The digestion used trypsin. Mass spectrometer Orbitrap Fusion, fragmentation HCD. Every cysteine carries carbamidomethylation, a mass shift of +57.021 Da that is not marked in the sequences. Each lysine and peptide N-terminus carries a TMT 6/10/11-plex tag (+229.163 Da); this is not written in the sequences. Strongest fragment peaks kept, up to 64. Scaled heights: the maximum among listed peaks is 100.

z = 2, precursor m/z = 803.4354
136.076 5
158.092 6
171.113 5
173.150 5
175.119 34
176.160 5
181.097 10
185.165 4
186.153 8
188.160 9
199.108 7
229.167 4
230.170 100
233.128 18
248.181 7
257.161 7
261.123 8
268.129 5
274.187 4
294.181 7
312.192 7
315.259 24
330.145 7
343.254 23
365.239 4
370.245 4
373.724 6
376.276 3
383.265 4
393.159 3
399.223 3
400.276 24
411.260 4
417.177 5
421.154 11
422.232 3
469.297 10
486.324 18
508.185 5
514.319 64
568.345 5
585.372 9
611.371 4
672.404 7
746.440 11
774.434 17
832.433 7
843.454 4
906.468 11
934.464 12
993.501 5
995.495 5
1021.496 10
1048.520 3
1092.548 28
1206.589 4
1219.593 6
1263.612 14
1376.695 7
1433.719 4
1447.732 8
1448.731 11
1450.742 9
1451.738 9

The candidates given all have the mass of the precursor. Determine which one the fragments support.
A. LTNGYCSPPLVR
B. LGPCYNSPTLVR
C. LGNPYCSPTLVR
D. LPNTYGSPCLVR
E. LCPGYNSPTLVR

C: LGNPYCSPTLVR. Counting the matched b and y ions gives 6 for A, 11 for B, 17 for C, 5 for D and 9 for E.

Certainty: secure, 99%
What each peak is:
136.076,immonium Y
158.092,y1-NH3
171.113,internal-PT-CO
175.119,y1
181.097,internal-PT-H2O
199.108,internal-PT
230.170,whole tag
233.128,internal-PY-CO
257.161,y2-NH3
261.123,internal-PY
274.187,y2
294.181,internal-PTL-H2O
312.192,internal-PTL
315.259,a1
343.254,b1
370.245,y3-NH3
399.223,internal-SPTL
400.276,b2
411.260,internal-PTLV
421.154,internal-PYC
486.324,a3
508.185,internal-PYCS
514.319,b3
568.345,y5-NH3
585.372,y5
611.371,b4
672.404,y6
746.440,a5
774.434,b5
832.433,y7
906.468,a6
934.464,b6
993.501,a7
995.495,y8
1021.496,b7
1092.548,y9
1206.589,y10
1219.593,b9
1263.612,y11